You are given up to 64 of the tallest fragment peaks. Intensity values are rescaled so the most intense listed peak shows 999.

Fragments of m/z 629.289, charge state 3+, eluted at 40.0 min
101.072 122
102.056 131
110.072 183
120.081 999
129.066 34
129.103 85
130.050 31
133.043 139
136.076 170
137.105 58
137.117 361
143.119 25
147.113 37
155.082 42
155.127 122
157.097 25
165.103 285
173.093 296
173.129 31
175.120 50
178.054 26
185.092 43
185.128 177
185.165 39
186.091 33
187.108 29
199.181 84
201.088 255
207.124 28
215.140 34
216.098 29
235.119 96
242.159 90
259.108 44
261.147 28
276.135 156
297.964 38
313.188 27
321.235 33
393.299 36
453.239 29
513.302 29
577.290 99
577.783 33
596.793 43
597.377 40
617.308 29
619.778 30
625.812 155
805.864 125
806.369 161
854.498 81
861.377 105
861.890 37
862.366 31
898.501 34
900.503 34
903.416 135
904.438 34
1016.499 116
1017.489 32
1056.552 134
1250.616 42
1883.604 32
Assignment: FQAEC[+57.0215]PHLC[+57.0215]ETSLAGR[+10.0083] (very strong, 99%)
Calculated mass: 1884.8486 Da
Matched intensity: 49%
Peaks accounted for:
| m/z | ion |
|---|---|
| 101.072 | imm(Q) |
| 102.056 | imm(E) |
| 110.072 | imm(H) |
| 120.081 | imm(F) |
| 133.043 | imm(C(cam)) |
| 157.097 | y3^2+ |
| 185.128 | y1 |
| 259.108 | b2-17 |
| 276.135 | b2 |
| 313.188 | y3 |
| 513.302 | y5 |
| 577.290 | y10^2+ |
| 617.308 | y11-17^2+ |
| 625.812 | y11^2+ |
| 805.864 | y14^2+ |
| 806.369 | y14^2+ isotope |
| 861.377 | y15-17^2+ |
| 903.416 | y8 |
| 1016.499 | y9 |
| 1250.616 | y11 |

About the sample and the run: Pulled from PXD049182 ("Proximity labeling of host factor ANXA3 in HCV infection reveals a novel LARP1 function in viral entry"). Recorded for this sample: organism: Homo sapiens; hepatitis C virus; strain: Huh7.5; material: cell lysate streptavidin pull-down; extract: biotinylated proteins, streptavidin enrichment, in-gel trypsin digest. Proteolysis was carried out with trypsin. Instrument: Q Exactive (fragmentation by HCD).